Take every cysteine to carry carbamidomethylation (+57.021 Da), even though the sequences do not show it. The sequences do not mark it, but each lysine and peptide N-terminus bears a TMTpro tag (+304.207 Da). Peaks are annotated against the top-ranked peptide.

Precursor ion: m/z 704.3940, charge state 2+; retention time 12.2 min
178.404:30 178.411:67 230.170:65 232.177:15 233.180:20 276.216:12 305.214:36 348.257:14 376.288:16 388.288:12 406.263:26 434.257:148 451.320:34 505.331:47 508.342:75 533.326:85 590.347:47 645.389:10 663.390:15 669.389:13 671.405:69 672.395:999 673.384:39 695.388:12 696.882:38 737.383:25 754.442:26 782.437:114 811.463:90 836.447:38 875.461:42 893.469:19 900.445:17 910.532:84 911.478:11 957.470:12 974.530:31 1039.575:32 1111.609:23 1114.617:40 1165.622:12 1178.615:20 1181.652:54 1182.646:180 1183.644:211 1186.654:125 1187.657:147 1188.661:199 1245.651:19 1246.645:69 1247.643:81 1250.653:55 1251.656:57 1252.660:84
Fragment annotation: 451.320 y1 +K; 508.342 y2 +G; 671.405 y3 +Y; 875.461 y5 +GM[+15.9949]; 974.530 y6 +V; 434.257 b1 +E; 533.326 b2 +V; 590.347 b3 +G; 737.383 b4 +M[+15.9949]; 900.445 b5 +Y; 957.470 b6 +G; 754.442 y4-CH4SO; 811.463 y5-CH4SO; 910.532 y6-CH4SO; 673.384 b4-CH4SO; 836.447 b5-CH4SO; 893.469 b6-CH4SO; 406.263 a1; 505.331 a2; 672.395 precursor-CH4SO++; 695.388 precursor-H2O++; 305.214 tag ion
Top hit: EVGM[+15.9949]YGK, probability 99%
Modified residues: oxidation on M4
Monoisotopic mass: 1406.7725 Da
Explained intensity: 52%
Bond coverage: 6 of 6
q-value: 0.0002
From protein: DNA damage-binding protein 1 (DDB1, Q16531)
Location: 54-60
Measured neutral mass: 1406.773 Da
Residues whose order the peaks leave open: none

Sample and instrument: Source species: Homo sapiens. Protein cleavage by trypsin. Tandem mass spectra were obtained on Orbitrap Fusion Lumos by means of HCD fragmentation.